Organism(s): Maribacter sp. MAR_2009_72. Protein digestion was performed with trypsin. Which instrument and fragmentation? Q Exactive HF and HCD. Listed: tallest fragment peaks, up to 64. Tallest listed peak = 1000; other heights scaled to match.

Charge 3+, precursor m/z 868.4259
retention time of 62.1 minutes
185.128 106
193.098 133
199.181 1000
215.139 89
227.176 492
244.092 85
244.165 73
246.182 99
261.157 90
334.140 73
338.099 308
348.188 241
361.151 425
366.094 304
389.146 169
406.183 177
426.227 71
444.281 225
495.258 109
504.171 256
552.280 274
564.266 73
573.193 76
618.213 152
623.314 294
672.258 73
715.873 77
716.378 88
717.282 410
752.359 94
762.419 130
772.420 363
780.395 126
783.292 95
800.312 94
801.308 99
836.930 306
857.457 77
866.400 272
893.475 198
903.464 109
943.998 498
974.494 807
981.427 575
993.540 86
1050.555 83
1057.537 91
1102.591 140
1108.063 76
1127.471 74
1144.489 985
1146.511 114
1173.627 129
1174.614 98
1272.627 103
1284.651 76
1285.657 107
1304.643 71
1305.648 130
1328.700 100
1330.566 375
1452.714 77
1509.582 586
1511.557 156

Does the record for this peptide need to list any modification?
Yes. Reportable: cyclisation to pyroglutamate on the N-terminus.

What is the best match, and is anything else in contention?
[Gln->pyro-Glu]-QGGYDNVTIIEEQAKPDGNFPTVK
ID confidence: confident

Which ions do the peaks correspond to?
246.182	y2+
361.151	a4+
389.146	b4+
444.281	y4+
504.171	b5+
618.213	b6+
715.873	y13++
716.378	y13++ isotope
717.282	b7+
762.419	y7+
780.395	y14++
800.312	b8-H2O+
801.308	b8-NH3+
836.930	y15++
893.475	y16++
943.998	y17++
974.494	y9+
993.540	y18++
1050.555	y19++
1102.591	y10+
1108.063	y20++
1173.627	y11+
1284.651	y12-NH3+
1285.657	y12-NH3+ isotope

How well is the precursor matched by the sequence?
The theoretical value, m/z 868.4256, yields a relative error of +0.3 ppm.

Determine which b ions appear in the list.
b4, b5, b6 and b7.

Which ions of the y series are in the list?
y2, y4, y7, y9, y10, y11, y13, y14, y15, y16, y17, y18, y19 and y20.

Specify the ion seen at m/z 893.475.
At m/z 893.475: y16++, corresponding to the last 16 residues (IIEEQAKPDGNFPTVK), charge 2+.